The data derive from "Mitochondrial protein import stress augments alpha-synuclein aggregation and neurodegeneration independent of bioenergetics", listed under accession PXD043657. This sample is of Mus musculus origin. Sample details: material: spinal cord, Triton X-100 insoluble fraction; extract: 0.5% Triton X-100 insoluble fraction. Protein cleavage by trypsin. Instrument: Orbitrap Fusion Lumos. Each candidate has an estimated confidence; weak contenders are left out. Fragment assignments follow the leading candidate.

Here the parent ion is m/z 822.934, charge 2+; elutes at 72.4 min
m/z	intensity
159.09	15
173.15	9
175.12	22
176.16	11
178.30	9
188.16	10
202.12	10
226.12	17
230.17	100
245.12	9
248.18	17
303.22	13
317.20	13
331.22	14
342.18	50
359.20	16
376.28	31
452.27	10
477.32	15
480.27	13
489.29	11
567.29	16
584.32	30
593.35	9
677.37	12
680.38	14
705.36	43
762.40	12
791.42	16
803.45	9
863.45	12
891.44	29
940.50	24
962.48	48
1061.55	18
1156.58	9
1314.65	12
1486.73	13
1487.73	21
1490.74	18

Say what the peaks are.
y1 +R at 175.12, y3 +PS at 359.20, y5 +PQ at 584.32, y8 +WAV at 940.50, y10 +SE at 1156.58, y12 +GT at 1314.65, b1 +[+229.1629]-T at 331.22, b3 +GT at 489.29, b5 +SE at 705.36, b6 +W at 891.44, b7 +A at 962.48, b8 +V at 1061.55, y2-NH3 at 245.12, y3-NH3 at 342.18, y5-NH3 at 567.29, a1 at 303.22, a5 at 677.37, a6 at 863.45, int(PQ) at 226.12, Imm-W at 159.09, cleaved tag at 230.17

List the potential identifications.
[+229.1629]-TGTSEWAVPQPSR, probability 99%

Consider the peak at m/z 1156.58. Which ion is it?
The peak at m/z 1156.58 comes from y10, that is, the last 10 residues (SEWAVPQPSR), charge 1+.